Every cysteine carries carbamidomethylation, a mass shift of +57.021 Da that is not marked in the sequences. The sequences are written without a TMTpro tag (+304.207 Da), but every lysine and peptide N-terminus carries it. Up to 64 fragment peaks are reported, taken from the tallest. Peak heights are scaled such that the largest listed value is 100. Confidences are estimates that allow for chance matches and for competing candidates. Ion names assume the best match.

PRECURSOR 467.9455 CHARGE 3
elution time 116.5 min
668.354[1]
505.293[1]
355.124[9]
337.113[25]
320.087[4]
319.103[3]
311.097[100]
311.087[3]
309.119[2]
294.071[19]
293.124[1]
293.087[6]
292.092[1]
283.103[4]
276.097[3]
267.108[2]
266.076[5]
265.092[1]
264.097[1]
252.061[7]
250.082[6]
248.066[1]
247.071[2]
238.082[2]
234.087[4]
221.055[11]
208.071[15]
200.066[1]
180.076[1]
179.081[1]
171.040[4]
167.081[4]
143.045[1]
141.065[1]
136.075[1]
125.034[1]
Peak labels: b2 +EA = 505.293, b3 +Y = 668.354, imm Y = 136.075
Possible sequences:
#1 EAYVPSK, strong, 85%
Chemical formula: C52[13C]14H106N10[15N]4O18
Share of listed intensity explained: 1%
Bonds covered: 2 of 6
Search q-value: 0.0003
Observed mass: 1400.815 Da
Residues whose order the peaks leave open: E1-A2, V4-K7

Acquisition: Derived from Homo sapiens. Sample conditions: method: TMTpro 18-plex, Orbitrap HCD MS2. Proteolysis was carried out with trypsin. The fragments were produced by HCD.